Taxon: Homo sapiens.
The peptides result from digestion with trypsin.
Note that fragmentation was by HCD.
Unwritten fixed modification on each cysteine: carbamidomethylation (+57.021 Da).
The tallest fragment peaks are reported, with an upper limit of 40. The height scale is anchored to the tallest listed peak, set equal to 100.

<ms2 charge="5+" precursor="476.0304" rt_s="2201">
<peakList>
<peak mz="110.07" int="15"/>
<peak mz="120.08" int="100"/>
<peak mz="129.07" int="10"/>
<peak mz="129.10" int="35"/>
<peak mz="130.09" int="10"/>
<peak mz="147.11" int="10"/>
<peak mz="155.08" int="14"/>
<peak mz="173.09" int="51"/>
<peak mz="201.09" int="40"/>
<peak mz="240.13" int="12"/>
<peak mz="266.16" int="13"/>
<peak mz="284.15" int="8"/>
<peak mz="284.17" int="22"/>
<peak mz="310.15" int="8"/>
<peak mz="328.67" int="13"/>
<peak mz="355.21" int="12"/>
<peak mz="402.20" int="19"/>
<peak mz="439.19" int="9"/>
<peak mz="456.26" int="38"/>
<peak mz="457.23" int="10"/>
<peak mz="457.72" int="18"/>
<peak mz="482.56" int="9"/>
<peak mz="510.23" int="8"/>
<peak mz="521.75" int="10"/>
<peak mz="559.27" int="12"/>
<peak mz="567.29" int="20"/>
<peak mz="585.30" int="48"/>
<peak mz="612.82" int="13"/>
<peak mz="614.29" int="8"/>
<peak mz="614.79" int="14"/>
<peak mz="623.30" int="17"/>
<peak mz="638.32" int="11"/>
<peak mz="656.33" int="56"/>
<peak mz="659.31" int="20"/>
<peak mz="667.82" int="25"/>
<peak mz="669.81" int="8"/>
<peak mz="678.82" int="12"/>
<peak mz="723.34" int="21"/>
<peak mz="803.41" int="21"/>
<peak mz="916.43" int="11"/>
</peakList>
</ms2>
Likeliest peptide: AEEKTEDLKNSAQ[+0.9840]QFAETAHK, 50%; alternatively AEEKTEDLKN[+0.9840]SAQQFAETAHK, 40%; alternatively AEEKTEDLKNSAQQ[+0.9840]FAETAHK, 10%
These differ only in where the modification sits.
Organism: Homo sapiens
Precursor neutral mass: 2375.116 Da
Ion assignments, assuming the first:
110.07 → H immonium
120.08 → F immonium
129.10 → y1-H2O
130.09 → y1-NH3
147.11 → y1
173.09 → a2
201.09 → b2
266.16 → y2-H2O
284.15 → y5-H2O²⁺
284.17 → y2
310.15 → TAH internal
328.67 → y6²⁺
355.21 → y3
402.20 → y7²⁺
439.19 → ETAH internal
456.26 → y4
457.23 → y8-H2O²⁺
457.72 → y8-NH3²⁺
482.56 → b13³⁺
521.75 → y9-H2O²⁺
559.27 → b5
567.29 → y5-H2O
585.30 → y5
614.29 → b11-H2O²⁺
614.79 → b11-NH3²⁺
623.30 → b11²⁺
638.32 → y6-H2O
656.33 → y6
723.34 → b13²⁺
803.41 → y7
916.43 → b8